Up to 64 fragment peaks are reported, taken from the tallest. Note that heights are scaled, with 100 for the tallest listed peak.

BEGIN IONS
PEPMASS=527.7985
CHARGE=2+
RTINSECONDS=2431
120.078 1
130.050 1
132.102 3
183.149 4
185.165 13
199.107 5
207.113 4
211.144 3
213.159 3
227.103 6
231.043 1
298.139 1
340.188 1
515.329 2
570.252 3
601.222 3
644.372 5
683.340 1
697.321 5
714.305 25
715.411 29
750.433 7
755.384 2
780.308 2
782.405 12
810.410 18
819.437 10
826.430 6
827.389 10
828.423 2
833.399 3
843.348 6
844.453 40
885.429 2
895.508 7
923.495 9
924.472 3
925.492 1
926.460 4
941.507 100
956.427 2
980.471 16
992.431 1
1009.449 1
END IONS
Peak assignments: y8 at 941.51 | y7 at 844.45 | y6 at 715.41 | b7 at 810.41 | b8 at 923.50 | int PE at 227.10 | y5 at 644.37 | int PE-CO at 199.11 | a2 at 183.15 | b2 at 211.14 | y8-NH3 at 924.47 | y1 at 132.10 | y4 at 515.33 | int PEA at 298.14 | b3 at 340.19
Top candidate: LPEAERNLL
Conf.: firm, 99%
Modified residues: none
Theoretical neutral mass: 1053.5819 Da
Backbone bonds with an ion: 7 of 8
From protein: Transmembrane protein 126A (TMEM126A, Q9H061)
Order not shown by the fragments: R6-N7

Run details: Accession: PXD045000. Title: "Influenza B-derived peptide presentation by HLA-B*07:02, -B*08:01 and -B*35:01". The origin of the sample is Homo sapiens. A protease was not used on the sample before the peptides were measured. The experiment used Q Exactive as its mass spectrometer.